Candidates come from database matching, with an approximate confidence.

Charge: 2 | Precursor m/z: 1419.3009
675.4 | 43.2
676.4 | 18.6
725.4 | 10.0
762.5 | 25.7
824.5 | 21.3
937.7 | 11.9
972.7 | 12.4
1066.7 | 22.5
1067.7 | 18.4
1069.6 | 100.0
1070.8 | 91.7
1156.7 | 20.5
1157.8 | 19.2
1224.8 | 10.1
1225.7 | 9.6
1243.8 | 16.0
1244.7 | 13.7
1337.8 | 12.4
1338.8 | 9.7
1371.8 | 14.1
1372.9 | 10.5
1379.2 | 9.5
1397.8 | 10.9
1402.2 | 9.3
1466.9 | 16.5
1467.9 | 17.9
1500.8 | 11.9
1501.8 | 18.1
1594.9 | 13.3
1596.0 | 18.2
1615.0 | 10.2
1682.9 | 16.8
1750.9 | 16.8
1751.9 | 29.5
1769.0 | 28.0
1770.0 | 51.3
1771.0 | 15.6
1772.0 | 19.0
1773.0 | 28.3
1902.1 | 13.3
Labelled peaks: y4 675.4 | y5 +S 762.5 | y7 +PL 972.7 | y8 +P 1069.6 | y9 +S 1156.7 | y10 +S 1243.8 | y11 +Q 1371.8 | y12 +E 1500.8 | y15 +GTI 1772.0 | b5 725.4 | b6 +V 824.5 | b7 +L 937.7 | b8 +E 1066.7 | b10 +GT 1224.8 | b11 +I 1337.8 | b12 +E 1466.9 | b13 +Q 1594.9 | b15 +SS 1769.0 | y13-H2O 1596.0 | b15-H2O 1750.9 | b15-NH3 1751.9 | y4 isotope 676.4 | b8 isotope 1067.7 | y10 isotope 1244.7 | b11 isotope 1338.8 | y11 isotope 1372.9 | b12 isotope 1467.9
Shortlist:
* (+229.16)-TPSPLVLEGTIEQSSPPLSPTTK(+229.16): near certain, 99%
Elemental formula: C121[13C]8H215N27[15N]2O41 | Matched intensity: 65% | Bond coverage: 13 of 22 | Neutral mass: 2836.587 Da | Order taken from the database: T1-L5, G9-T10, P17-L18, P20-K23

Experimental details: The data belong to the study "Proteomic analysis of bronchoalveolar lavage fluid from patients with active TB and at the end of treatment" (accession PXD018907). The biological material was derived from Homo sapiens. Sample conditions: material: bronchoalveolar lavage fluid supernatant; mixed groups: active TB pretreatment and end of treatment in one TMT set; extract: albumin and IgG depleted, C18 StageTip fractionated peptides; fraction: fraction 5. Protease for the digest: trypsin. Fragmentation by CID; spectra measured on Orbitrap Fusion Lumos. Fragment masses are of low resolution, good to about 0.5 m/z.